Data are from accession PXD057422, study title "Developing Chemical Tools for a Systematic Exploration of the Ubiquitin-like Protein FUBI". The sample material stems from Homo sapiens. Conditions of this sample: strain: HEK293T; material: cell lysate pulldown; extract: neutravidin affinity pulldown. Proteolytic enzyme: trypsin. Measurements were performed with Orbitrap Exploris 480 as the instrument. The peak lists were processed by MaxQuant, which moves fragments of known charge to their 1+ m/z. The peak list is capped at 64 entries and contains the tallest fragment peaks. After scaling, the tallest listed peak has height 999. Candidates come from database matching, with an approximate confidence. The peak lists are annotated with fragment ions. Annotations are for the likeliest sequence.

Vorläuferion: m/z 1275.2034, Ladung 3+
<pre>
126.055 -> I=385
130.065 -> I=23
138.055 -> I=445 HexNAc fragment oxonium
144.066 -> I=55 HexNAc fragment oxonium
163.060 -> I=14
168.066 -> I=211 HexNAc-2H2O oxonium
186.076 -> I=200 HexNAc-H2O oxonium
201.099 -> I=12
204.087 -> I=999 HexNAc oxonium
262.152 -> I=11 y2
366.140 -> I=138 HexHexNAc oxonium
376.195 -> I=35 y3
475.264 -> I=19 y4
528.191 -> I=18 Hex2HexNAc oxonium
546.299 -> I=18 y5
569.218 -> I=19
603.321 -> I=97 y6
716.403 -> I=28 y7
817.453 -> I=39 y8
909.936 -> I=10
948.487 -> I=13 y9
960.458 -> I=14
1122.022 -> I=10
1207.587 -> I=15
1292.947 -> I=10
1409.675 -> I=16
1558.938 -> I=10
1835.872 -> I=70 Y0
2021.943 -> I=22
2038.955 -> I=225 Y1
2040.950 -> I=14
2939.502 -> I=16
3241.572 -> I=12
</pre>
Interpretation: WTNDLGSN[+1987.7138]MTIGAVNSR [90%]
Mods: an N-glycan of composition HexNAc5Hex6 on N8
Chemical formula: C152H247N29O82S
Precursor error: +3.0 ppm
Intensity explained: 81%
Stretches of unproven order: W1-N8, S16-R17